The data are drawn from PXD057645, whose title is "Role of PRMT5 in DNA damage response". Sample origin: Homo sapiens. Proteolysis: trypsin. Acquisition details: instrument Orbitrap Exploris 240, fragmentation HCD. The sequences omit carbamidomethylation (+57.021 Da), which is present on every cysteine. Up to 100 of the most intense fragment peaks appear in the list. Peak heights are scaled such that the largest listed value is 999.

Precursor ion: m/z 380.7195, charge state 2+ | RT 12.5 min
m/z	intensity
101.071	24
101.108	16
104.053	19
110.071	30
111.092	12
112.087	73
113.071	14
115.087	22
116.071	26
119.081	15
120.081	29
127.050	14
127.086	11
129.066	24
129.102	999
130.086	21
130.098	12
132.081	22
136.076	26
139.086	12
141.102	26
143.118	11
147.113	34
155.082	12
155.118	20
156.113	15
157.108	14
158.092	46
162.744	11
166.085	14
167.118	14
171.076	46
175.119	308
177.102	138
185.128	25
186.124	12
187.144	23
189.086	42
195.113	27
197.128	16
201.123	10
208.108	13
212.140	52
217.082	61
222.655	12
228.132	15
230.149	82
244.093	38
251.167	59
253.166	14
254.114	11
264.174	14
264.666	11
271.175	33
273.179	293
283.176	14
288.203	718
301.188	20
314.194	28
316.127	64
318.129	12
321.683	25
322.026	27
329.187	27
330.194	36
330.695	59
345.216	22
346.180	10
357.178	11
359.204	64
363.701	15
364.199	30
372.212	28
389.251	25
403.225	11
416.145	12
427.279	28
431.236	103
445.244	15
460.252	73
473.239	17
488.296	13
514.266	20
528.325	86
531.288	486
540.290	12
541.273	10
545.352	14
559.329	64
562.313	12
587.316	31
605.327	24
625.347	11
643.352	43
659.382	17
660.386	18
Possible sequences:
- TKAGDLR, probability 99%
Elemental formula: C31H57N11O11; Share of listed intensity explained: 39%; Backbone bonds with an ion: 6 of 6; Source protein: X-ray repair cross-complementing protein 6 (XRCC6, P12956); Location: 188-194; Stretches of unproven order: none
Annotated peaks: {"imm(K)": 101.11, "imm(R-NH3)": 112.09, "y1-H2O": 157.11, "y1-NH3": 158.09, "y1": 175.12, "b2-H2O": 212.14, "b2": 230.15, "internal-AGD": 244.09, "y2-NH3": 271.18, "b3-H2O": 283.18, "y2": 288.20, "b3": 301.19, "y6-NH3++": 321.68, "y6++": 330.19, "internal-AGDL": 357.18, "y3": 403.23, "y4": 460.25, "b5": 473.24, "y5-NH3": 514.27, "y5": 531.29, "y6": 659.38}